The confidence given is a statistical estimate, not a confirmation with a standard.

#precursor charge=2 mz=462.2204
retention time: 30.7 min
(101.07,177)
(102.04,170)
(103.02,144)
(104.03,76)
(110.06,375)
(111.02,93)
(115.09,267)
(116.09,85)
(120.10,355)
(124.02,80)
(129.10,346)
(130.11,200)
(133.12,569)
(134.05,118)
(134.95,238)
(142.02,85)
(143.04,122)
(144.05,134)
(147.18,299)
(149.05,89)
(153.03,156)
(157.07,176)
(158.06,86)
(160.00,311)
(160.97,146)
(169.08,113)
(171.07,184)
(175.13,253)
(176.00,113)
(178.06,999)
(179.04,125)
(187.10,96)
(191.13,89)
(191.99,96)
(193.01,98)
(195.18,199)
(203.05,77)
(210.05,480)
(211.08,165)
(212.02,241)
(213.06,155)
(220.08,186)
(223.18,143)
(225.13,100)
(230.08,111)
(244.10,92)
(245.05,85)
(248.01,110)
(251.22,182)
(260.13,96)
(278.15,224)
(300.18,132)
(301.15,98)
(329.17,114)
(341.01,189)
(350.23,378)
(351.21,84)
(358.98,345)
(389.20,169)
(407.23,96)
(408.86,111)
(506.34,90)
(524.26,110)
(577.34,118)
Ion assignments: 147.18 y1 +K, 278.15 y2 +M, 407.23 y3 +E, 506.34 y4 +V, 577.34 y5 +A, 248.01 b2 +C(+57.02)S, 129.10 y1-H2O, 260.13 y2-H2O, 230.08 b2-H2O, 329.17 b3-H2O, 133.12 a1, 220.08 a2
ID: C(+57.02)SVAVEMK (confidence 99%)
Molecular formula: C37H66N10O13S2; Cleavages seen: 6 of 7; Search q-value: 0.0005

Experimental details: The proteins had been digested by trypsin. Peptides were fragmented with HCD. Fragment m/z values are accurate only to about 0.5.